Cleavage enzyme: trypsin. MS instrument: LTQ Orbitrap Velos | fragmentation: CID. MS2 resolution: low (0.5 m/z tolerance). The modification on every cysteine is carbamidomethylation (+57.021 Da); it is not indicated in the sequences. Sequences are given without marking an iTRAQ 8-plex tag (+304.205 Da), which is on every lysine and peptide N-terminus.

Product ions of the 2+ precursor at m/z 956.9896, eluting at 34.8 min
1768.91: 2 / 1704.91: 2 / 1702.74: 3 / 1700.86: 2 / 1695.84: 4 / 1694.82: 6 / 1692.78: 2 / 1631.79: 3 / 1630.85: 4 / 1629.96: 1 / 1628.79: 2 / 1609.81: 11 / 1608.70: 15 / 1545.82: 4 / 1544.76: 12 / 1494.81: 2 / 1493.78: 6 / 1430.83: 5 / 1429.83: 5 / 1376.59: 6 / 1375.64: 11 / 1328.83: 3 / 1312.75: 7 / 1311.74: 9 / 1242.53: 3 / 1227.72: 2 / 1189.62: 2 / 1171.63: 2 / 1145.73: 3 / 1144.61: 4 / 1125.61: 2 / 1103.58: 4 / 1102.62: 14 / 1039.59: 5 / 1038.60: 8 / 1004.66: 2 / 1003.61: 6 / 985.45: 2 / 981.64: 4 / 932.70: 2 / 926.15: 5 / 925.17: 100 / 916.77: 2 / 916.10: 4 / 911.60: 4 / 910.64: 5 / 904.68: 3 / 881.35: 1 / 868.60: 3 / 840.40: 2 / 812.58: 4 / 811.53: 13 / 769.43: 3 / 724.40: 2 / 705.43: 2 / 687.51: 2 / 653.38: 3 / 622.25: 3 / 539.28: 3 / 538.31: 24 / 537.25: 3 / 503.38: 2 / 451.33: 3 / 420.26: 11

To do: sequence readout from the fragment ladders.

The uncharged mass of the precursor at m/z 956.9896 (2+) is 1911.965 Da.

y ladder as read from the C-terminus, with water plus a proton (19.018) as the base:
y1 451.33: +432.31 = K(+304.21)
y2 538.31: +86.98 = S
y3 653.38: +115.07 = D
y4 724.40: +71.02 = A
y5 811.53: +87.13 = S
y6 910.64: +99.11 = V
y7 981.64: +71.00 = A
y8 1144.61: +162.97 = Y
y? 1493.78: +349.17 = maybe W + Y; order not shown
Last y ion to MH+: 419.19 = D with the terminal +304.21

b ladder as read from the N-terminus, with a proton (1.007) as the base:
b1 420.26: +419.25 = D with the terminal +304.21
b3 622.25: +201.99 = maybe A + M, or D + S, or T + T; order not shown
b4 769.43: +147.18 = tentatively F, or M(+15.99)
b6 1003.61: +234.18 = maybe A + Y, or F + S, or H + P, or M(+15.99) + S; order not shown
b7 1102.62: +99.01 = V
b8 1189.62: +87.00 = S
b? 1375.64: +186.02 = maybe W, or A + D, or E + G, or S + V; order not shown
From the final b ion to the full peptide (MH+, water subtracted): 519.32 = maybe K(+304.21) + S; order not shown

Putting the steps together: D<gap 201.99><gap 147.18>YAVSADSK. This is not a full sequence.

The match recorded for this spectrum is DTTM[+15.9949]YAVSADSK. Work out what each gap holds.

TT weighs 202.095, for the gap of 201.99.
M[+15.9949] weighs 147.035, for the gap of 147.18.
Calculated mass 1911.971 Da; observed 1911.965 Da.

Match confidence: very strong, 99%
Fragment assignments:
  420.26 b_1
  451.33 y_1
  503.38 b_2-H2O
  538.31 y_2
  539.28 y_2 isotope
  622.25 b_3
  653.38 y_3
  724.40 y_4
  769.43 b_4
  811.53 y_5
  812.58 y_5 isotope
  910.64 y_6
  981.64 y_7
  985.45 b_6-H2O
  1003.61 b_6
  1004.66 b_6 isotope
  1102.62 b_7
  1103.58 b_7 isotope
  1144.61 y_8
  1145.73 y_8 isotope
  1171.63 b_8-H2O
  1189.62 b_8
  1375.64 b_10
  1376.59 b_10 isotope
  1493.78 y_11
  1494.81 y_11 isotope